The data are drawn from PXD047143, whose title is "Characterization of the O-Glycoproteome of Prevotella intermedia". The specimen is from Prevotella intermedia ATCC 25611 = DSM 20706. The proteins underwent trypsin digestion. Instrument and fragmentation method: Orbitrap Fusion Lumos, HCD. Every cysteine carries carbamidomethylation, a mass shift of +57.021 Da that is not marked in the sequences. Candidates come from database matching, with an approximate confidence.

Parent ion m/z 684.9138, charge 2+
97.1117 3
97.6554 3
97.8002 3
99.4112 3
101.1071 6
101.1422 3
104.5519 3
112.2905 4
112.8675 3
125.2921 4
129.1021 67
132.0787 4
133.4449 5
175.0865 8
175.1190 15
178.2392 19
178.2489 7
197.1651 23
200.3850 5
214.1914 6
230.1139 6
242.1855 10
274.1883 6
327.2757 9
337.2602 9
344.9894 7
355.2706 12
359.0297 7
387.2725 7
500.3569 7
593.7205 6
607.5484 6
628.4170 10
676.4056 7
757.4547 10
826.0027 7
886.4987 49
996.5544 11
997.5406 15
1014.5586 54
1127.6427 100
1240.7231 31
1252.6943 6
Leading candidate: KIIQEEQILVR [99%]
PTMs: none | Chemical formula: C61H109N17O18 | Monoisotopic mass: 1367.8136 Da | Error: -0.4 ppm | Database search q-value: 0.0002 | Neutral mass: 1367.813 Da
Peak labels: 101.11 -> a1, 175.12 -> y1, 214.19 -> a2, 242.19 -> b2, 274.19 -> y2, 327.28 -> a3, 337.26 -> b3-H2O, 355.27 -> b3, 387.27 -> y3, 500.36 -> y4, 628.42 -> y5, 676.41 -> parent-NH3 2+, 757.45 -> y6, 886.50 -> y7, 996.55 -> y8-H2O, 997.54 -> y8-NH3, 1014.56 -> y8, 1127.64 -> y9, 1240.72 -> y10